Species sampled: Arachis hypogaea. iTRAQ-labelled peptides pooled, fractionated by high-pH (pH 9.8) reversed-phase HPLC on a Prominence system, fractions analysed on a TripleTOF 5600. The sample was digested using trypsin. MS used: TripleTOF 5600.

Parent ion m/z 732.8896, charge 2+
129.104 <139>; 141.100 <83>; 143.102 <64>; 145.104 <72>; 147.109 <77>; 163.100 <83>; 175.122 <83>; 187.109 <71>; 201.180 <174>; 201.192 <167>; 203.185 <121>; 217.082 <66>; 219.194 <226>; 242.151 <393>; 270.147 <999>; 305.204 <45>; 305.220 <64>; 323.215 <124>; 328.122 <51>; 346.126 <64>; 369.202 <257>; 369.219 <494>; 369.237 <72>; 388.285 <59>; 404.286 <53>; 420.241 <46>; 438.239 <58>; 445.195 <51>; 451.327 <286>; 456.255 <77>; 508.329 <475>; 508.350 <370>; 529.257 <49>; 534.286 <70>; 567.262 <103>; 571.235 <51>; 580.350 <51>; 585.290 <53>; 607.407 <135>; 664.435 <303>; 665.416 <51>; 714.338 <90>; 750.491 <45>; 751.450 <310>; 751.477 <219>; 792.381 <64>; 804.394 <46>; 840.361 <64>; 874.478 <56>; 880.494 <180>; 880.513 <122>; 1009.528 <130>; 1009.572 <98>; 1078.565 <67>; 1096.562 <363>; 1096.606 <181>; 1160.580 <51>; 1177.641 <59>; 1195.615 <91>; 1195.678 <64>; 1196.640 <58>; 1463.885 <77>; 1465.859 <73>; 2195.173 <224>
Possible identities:
* (+42.01)-AGVVSEESGVGK(+304.21) 99%
PTMs: acetylation on the N-terminus and an iTRAQ 8-plex tag on K12
Elemental formula: C55[13C]7H105N16[15N]O23
Theoretical neutral mass: 1463.7774 Da
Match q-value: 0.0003
Neutral mass: 1463.765 Da
Order not shown by the fragments: A1-V3
Fragment ions:
  187.109 int. VS
  217.082 int. SE
  242.151 a3
  270.147 b3
  346.126 int. SEE
  369.219 b4
  438.239 b5-H2O
  445.195 int. VSEE
  451.327 y1
  456.255 b5
  508.350 y2
  585.290 b6
  607.407 y3
  664.435 y4
  714.338 b7
  751.450 y5
  840.361 b9-H2O
  880.513 y6
  1009.528 y7
  1078.565 y8-H2O
  1096.562 y8
  1177.641 y9-H2O
  1195.678 y9